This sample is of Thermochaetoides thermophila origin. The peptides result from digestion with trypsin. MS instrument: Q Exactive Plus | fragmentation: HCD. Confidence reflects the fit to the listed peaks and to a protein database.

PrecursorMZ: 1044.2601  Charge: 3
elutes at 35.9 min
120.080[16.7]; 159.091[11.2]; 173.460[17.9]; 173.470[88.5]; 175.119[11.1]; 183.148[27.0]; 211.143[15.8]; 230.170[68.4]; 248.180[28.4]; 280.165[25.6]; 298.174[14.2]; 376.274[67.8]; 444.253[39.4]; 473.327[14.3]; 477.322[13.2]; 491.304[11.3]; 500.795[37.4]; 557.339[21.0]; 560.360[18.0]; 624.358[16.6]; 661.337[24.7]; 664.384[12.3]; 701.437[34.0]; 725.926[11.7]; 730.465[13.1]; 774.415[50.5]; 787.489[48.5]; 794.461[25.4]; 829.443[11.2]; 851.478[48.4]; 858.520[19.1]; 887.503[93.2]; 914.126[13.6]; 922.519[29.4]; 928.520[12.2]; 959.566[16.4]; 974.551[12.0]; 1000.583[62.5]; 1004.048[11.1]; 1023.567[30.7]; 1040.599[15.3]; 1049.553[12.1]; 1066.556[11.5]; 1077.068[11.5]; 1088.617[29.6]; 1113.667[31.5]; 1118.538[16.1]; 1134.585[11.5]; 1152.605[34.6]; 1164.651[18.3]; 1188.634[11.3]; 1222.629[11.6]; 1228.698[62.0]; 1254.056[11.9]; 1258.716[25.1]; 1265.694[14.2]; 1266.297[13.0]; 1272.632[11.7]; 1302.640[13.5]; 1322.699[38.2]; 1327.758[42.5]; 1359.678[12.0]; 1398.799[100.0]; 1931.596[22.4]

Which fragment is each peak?
y1: 376.274
y2: 477.322
y3: 624.358
y5: 794.461
y6: 851.478
y7: 922.519
y8: 1023.567
y9: 1152.605
y10: 1265.694
y11: 1322.699
b4: 661.337
b5: 774.415
b6: 887.503
b7: 1000.583
b8: 1113.667
b9: 1228.698
b10: 1327.758
b11: 1398.799
y3-CH4SO: 560.360
y5-CH4SO: 730.465
y6-CH4SO: 787.489
y7-CH4SO: 858.520
y8-CH4SO: 959.566
y9-CH4SO: 1088.617
y9-H2O: 1134.585
y11-CH4SO: 1258.716
internal PL-CO: 183.148
internal PL: 211.143
internal PLS-H2O: 280.165
internal PLS: 298.174
intact tag: 230.170

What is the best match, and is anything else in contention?
- [TMT6plex]-STNEILLLDVAPLSLGIETAGGIM[Oxidation]TK[TMT6plex]	confident